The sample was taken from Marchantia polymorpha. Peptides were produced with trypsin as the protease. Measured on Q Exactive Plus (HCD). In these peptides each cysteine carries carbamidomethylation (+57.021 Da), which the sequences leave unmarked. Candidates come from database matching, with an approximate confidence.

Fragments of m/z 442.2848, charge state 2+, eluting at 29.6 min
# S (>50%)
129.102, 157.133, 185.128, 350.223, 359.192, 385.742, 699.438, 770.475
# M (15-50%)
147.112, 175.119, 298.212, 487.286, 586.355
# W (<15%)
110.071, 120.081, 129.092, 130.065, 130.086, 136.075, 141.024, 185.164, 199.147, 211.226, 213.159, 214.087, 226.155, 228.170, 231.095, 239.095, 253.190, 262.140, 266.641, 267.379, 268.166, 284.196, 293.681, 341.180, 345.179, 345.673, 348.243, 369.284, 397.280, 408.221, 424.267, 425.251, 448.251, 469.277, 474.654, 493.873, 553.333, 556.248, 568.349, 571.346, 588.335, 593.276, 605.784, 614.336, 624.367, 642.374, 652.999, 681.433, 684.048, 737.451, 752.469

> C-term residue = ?
Lysine, K.

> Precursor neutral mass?
Applying (m/z − 1.00728) × 2 yields 882.555 Da.

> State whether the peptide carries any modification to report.
No.

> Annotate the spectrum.
147.11 y1 +K | 262.14 y2 +D | 359.19 y3 +P | 487.29 y4 +K | 586.36 y5 +V | 293.68 y5^2 | 699.44 y6 +L | 350.22 y6^2 | 770.48 y7 +A | 385.74 y7^2 | 185.13 b2 +IA | 298.21 b3 +L | 397.28 b4 +V | 737.45 b7 +KPD | 129.10 y1-H2O | 130.09 y1-NH3 | 341.18 y3-H2O | 469.28 y4-H2O | 568.35 y5-H2O | 681.43 y6-H2O | 752.47 y7-H2O | 157.13 a2 | 369.28 a4 | 185.16 int(LV-CO) | 213.16 int(LV) | 226.16 int(KP) | 228.17 int(VK) | 284.20 int(ALV)

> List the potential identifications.
IALVKPDK (confident)

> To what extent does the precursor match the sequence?
By calculation the m/z is 442.2842, which means an error of +1.3 ppm.